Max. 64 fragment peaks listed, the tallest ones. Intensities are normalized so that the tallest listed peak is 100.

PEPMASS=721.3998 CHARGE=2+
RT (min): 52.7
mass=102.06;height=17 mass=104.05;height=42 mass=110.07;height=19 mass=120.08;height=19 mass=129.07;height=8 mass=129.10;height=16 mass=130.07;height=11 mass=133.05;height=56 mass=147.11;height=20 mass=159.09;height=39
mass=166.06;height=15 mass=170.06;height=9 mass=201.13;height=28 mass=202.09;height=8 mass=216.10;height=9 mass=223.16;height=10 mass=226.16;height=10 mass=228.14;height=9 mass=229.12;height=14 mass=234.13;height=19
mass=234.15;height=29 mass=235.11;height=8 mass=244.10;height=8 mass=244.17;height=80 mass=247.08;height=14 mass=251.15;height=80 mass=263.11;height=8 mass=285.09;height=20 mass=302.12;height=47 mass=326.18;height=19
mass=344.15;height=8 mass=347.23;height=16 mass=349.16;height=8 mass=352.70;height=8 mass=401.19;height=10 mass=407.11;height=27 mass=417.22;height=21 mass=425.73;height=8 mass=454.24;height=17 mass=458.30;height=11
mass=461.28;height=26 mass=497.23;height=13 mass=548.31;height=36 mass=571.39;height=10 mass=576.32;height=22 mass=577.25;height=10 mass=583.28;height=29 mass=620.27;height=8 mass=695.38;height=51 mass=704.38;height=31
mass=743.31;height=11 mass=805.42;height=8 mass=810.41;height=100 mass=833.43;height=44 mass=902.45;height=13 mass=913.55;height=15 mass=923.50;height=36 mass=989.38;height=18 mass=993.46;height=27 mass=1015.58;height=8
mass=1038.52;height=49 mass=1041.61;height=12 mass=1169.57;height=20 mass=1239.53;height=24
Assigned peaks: 147.11 y1 | 244.17 y2 | 458.30 y4 | 571.39 y5 | 913.55 y8 | 1041.61 y9 | 302.12 b2 | 401.19 b3 | 129.10 y1-H2O | 226.16 y2-H2O | 102.06 immonium E | 159.09 immonium W
First choice: WDVQNEVITIPK (confident, 99%)
Modified residues: none; Chemical formula: C66H104N16O20; Precursor mass error: +16.5 ppm; Matched intensity: 20%; Bond coverage: 7 of 11; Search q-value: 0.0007
Probable second peptide in the scan: LHPLDQEC(+57.02)MDIDFSNLSK (3+), giving 234.15 y2 | 251.15 b2 | 347.23 y3 | 548.31 y5 | 576.32 b5 | 695.38 y6 | 704.38 b6 | 810.41 y7 | 833.43 b7 | 923.50 y8 | 993.46 b8 | 1038.52 y9 | 1169.57 y10 | 1239.53 b10

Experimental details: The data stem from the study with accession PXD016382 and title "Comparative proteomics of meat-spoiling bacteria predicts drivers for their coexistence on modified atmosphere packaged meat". Experimental condition: material: bacterial cells; medium: meat simulation medium; time: exponential growth phase. Protease: trypsin. The instrument in this experiment was Q Exactive HF-X; ions were fragmented by HCD.